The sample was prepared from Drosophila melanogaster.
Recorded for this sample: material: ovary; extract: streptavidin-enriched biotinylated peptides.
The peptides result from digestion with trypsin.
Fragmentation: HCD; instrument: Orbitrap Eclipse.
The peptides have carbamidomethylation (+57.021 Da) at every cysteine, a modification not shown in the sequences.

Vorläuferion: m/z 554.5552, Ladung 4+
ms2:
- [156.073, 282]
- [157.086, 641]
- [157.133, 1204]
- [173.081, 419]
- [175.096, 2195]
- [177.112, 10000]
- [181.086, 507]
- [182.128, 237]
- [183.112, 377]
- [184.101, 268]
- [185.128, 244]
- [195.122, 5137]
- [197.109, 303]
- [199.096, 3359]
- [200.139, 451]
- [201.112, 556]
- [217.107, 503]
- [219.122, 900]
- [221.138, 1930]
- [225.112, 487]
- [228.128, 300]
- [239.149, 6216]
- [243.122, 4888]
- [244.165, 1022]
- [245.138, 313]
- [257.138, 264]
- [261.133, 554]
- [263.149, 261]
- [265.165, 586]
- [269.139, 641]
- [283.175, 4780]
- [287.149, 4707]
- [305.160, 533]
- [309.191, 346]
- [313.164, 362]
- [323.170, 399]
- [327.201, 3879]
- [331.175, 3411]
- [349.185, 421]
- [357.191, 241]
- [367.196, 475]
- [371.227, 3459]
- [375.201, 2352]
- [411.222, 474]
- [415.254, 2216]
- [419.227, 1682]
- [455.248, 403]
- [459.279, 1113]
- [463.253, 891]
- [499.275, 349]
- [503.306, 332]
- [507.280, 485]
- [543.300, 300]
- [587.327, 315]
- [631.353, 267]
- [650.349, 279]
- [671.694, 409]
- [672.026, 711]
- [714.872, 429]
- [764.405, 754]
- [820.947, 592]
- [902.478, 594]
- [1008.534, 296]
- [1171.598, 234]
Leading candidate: AIQVYLVEKYGKTDSLYPK
Confidence: 90%
Formula: C104H163N23O30; Taxon: Drosophila melanogaster
Peak annotations:
y2 244.165
y9 1008.534
y10 1171.598
y11 2+ 650.349
y12 2+ 714.872
y13 2+ 764.405
y14 2+ 820.947
y15 2+ 902.478
b2 185.128
a2 157.133